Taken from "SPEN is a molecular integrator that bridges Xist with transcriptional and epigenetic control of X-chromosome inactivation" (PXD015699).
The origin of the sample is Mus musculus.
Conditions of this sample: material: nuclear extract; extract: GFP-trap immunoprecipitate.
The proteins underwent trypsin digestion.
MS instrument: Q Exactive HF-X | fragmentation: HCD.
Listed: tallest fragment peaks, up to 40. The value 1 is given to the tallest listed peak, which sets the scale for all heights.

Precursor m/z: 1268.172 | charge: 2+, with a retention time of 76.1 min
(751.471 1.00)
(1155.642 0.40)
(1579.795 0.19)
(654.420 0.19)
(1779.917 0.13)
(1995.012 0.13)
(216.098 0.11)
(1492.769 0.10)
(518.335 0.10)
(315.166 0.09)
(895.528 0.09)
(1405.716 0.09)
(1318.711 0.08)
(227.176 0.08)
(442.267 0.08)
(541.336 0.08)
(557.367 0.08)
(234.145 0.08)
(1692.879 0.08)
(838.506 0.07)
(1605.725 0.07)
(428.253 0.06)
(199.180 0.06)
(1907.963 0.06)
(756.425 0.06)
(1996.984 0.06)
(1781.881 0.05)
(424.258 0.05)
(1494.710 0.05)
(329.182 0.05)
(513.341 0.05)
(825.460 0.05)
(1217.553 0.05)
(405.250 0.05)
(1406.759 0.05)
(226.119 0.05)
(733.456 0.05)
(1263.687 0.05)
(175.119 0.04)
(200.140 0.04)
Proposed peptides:
* LLSQVSGASLSSSYPYGSPPPLISK (confidence 0.99)
Modified residues: none; Elemental formula: C115H183N27O37; Theoretical neutral mass: 2534.3268 Da; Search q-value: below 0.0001; Organism: Mus musculus; Measured neutral mass: 2534.329 Da; Order not fixed by the main ion series: S3-Q4, G7-A8, P15-Y16, P21-I23, S24-K25
Annotation: 751.471 is y7 | 1155.642 is y11 | 1579.795 is y15 | 654.420 is y6 | 1779.917 is y17 | 1995.012 is y20 | 216.098 is internal SQ | 1492.769 is y14 | 518.335 is internal PPPLI | 315.166 is internal SQV | 895.528 is y9 | 1318.711 is y12 | 227.176 is b2 | 442.267 is b4 | 541.336 is b5 | 557.367 is y5 | 234.145 is y2 | 1692.879 is y16 | 838.506 is y8 | 428.253 is internal LSQV | 199.180 is a2 | 1907.963 is y19 | 756.425 is b8 | 424.258 is b4-18 | 329.182 is internal LSQ | 513.341 is a5 | 405.250 is internal PPPL | 733.456 is y7-18